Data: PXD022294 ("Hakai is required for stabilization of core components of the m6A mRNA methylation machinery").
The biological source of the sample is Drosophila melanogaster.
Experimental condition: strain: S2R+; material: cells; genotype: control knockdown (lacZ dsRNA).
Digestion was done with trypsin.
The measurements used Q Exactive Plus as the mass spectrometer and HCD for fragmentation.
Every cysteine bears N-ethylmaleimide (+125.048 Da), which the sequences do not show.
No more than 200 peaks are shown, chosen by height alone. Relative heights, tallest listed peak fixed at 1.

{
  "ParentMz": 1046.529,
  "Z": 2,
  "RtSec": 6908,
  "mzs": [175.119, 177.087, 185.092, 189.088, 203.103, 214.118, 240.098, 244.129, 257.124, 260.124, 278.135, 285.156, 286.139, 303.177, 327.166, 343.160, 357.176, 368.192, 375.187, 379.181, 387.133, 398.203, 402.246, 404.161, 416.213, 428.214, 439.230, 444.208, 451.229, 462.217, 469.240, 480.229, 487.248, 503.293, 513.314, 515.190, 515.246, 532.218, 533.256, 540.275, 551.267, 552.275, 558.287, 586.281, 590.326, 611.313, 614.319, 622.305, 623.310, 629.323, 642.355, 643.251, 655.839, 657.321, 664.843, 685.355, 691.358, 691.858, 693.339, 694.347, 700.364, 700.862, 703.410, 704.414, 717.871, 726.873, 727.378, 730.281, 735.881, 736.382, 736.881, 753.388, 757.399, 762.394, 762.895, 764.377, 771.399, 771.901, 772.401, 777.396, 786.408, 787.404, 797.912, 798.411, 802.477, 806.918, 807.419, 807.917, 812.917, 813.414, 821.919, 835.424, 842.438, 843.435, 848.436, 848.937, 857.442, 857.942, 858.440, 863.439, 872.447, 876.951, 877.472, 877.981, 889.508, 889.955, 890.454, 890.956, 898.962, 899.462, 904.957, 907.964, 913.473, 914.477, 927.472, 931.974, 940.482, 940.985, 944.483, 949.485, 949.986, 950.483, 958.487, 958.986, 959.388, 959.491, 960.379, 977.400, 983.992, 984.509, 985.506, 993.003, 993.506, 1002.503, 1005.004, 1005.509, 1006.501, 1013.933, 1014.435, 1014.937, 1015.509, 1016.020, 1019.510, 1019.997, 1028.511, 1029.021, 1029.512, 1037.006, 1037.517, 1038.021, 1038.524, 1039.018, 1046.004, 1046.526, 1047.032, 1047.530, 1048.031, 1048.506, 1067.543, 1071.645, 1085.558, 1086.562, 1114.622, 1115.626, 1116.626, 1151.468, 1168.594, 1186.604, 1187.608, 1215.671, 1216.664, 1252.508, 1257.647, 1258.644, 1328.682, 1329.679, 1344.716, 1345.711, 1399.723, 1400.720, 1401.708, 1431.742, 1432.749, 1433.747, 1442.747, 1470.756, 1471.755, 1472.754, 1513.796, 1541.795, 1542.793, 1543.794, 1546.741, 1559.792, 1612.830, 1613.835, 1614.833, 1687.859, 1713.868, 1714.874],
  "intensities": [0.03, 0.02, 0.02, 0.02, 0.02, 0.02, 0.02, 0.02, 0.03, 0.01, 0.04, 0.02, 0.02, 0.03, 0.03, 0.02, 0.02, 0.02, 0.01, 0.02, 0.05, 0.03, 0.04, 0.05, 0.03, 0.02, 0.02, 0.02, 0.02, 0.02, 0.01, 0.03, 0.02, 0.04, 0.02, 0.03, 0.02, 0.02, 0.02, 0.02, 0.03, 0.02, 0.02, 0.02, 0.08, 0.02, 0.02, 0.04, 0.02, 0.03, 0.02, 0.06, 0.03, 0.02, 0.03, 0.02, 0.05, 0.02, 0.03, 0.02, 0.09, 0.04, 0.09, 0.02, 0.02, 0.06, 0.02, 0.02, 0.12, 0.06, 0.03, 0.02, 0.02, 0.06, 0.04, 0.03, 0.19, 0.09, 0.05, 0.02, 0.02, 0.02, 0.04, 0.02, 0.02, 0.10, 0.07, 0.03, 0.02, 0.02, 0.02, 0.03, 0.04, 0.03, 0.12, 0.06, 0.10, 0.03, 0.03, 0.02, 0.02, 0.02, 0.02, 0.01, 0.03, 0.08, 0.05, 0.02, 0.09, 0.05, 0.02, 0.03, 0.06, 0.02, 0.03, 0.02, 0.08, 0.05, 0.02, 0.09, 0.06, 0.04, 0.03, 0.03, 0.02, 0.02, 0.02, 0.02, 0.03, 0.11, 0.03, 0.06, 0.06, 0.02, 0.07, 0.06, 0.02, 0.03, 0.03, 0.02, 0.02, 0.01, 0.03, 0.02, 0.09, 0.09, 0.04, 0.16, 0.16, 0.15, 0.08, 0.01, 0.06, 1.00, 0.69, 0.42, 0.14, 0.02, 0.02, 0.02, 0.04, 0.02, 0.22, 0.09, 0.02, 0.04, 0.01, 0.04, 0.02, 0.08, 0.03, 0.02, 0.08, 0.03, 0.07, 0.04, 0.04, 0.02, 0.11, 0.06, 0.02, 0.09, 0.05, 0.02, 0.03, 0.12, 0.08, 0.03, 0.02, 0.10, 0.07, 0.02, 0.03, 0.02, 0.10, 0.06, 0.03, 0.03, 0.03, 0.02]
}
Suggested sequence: DRLKEEAAATTAAAAAATTTSA
ID confidence: almost certain
PTMs: none
Molecular formula: C85H146N26O35
Intensity explained: 62%
Backbone bonds with an ion: 17 of 21
Precursor neutral mass: 2091.043 Da
Order not fixed by the main ion series: D1-K4, S21-A22
Ions assigned: y_2 at 177.09, y_3 at 278.14, y_4 at 379.18, y_5 at 480.23, y_6 at 551.27, y_7 at 622.31, y_8 at 693.34, y_9 at 764.38, y_10 at 835.42, b_4 at 513.31, b_5 at 642.36, b_6 at 771.40, b_7 at 842.44, b_8 at 913.47, b_9 at 984.51, b_10 at 1085.56, b_11 at 1186.60, b_12 at 1257.65, b_12(2+) at 629.32, b_13 at 1328.68, b_13(2+) at 664.84, b_14 at 1399.72, b_14(2+) at 700.36, b_15 at 1470.76, b_15(2+) at 735.88, b_16 at 1541.80, b_17 at 1612.83, b_17(2+) at 806.92, b_18 at 1713.87, b_18(2+) at 857.44, b_19(2+) at 907.96, b_20(2+) at 958.49, y_3-H2O at 260.12, y_5-H2O at 462.22, y_6-H2O at 533.26, b_3-NH3 at 368.19, b_6-H2O at 753.39, b_10-H2O at 1067.54, b_11-H2O at 1168.59, b_13-H2O(2+) at 655.84, b_14-H2O(2+) at 691.36, b_15-H2O(2+) at 726.87, b_16-H2O(2+) at 762.39, b_17-H2O(2+) at 797.91, b_18-H2O(2+) at 848.44, b_19-H2O(2+) at 898.96, b_20-H2O(2+) at 949.49, b_21-H2O(2+) at 993.00, a_16 at 1513.80, parent(2+) at 1046.53, int. TT-H2O at 185.09, int. TS at 189.09, int. TT at 203.10, int. AAA at 214.12, int. AAT at 244.13, int. AAAA at 285.16, int. EAAA at 343.16, int. ATTT at 375.19, y_6 isotope at 552.28, y_7 isotope at 623.31, b_14-H2O(2+) isotope at 691.86, y_8 isotope at 694.35, b_14(2+) isotope at 700.86, b_15-H2O(2+) isotope at 727.38, b_15(2+) isotope at 736.38, b_15(2+) 2nd isotope at 736.88, b_16-H2O(2+) isotope at 762.90, b_6 isotope at 772.40, b_17-H2O(2+) isotope at 798.41, b_17(2+) isotope at 807.42, b_17(2+) 2nd isotope at 807.92, b_7 isotope at 843.44, b_18-H2O(2+) isotope at 848.94, b_18(2+) isotope at 857.94, b_18(2+) 2nd isotope at 858.44, b_19-H2O(2+) isotope at 899.46, b_8 isotope at 914.48, b_20-H2O(2+) isotope at 949.99, b_20-H2O(2+) 2nd isotope at 950.48, b_20(2+) isotope at 958.99, b_20(2+) 2nd isotope at 959.49, b_9 isotope at 985.51, b_21-H2O(2+) isotope at 993.51, parent(2+) isotope at 1047.03, parent(2+) 2nd isotope at 1047.53, parent(2+) 3rd isotope at 1048.03, b_10 isotope at 1086.56, b_11 isotope at 1187.61, b_12 isotope at 1258.64, b_13 isotope at 1329.68, b_14 isotope at 1400.72, b_15 isotope at 1471.76, b_15 2nd isotope at 1472.75, b_16 isotope at 1542.79, b_16 2nd isotope at 1543.79, b_17 isotope at 1613.84, b_17 2nd isotope at 1614.83, b_18 isotope at 1714.87